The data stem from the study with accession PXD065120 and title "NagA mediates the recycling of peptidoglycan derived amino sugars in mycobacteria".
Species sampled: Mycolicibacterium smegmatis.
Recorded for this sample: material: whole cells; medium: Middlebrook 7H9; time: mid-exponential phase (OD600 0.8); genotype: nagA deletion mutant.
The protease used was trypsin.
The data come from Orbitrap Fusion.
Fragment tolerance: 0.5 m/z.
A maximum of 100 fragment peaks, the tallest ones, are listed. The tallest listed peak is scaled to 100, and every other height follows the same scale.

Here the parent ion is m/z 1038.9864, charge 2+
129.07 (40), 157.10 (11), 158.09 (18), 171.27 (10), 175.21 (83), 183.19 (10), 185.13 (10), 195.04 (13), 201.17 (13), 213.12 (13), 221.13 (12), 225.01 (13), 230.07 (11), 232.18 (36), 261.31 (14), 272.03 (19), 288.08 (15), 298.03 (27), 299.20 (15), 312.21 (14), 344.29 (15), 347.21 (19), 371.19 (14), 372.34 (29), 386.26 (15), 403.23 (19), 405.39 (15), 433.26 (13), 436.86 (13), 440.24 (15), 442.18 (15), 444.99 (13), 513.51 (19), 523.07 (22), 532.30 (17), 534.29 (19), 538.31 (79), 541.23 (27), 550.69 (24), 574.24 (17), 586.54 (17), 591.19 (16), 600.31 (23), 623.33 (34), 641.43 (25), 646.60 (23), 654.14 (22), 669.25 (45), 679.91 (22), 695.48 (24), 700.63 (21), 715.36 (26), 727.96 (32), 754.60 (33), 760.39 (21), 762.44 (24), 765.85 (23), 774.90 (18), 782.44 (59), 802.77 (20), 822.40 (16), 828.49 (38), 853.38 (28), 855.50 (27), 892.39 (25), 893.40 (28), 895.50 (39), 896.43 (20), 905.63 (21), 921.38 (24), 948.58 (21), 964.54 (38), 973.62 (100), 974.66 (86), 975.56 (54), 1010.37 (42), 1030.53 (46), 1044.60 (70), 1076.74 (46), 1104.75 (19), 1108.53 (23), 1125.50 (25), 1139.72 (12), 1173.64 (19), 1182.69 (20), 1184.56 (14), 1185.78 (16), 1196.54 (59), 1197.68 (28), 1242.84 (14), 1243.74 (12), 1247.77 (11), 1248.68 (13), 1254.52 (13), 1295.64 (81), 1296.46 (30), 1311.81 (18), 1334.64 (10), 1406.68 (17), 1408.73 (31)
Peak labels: 175.21 = y1 +R, 538.31 = y4 +AYE, 895.50 = y7 +ELD, 1010.37 = y8 +D, 1125.50 = y9 +D, 1196.54 = y10 +A, 1295.64 = y11 +V, 1408.73 = y12 +I, 372.34 = b4, 532.30 = b5 +C[Carbamidomethyl], 669.25 = b6 +H, 782.44 = b7 +I, 1182.69 = b11, 1108.53 = y9-NH3, 1406.68 = b13-H2O, 344.29 = a4, 641.43 = a6, 853.38 = y14++ or a8, 896.43 = y7 13C, 1197.68 = y10 13C, 1296.46 = y11 13C
Possible identities:
- KSGVC[Carbamidomethyl]HIVADDELDAYER [99%]
Formula: C87H137N25O32S; Cleavages seen: 10 of 17; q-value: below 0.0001; Species: Mycolicibacterium smegmatis; Order not fixed by the main ion series: K1-V4, E12-D14, A15-E17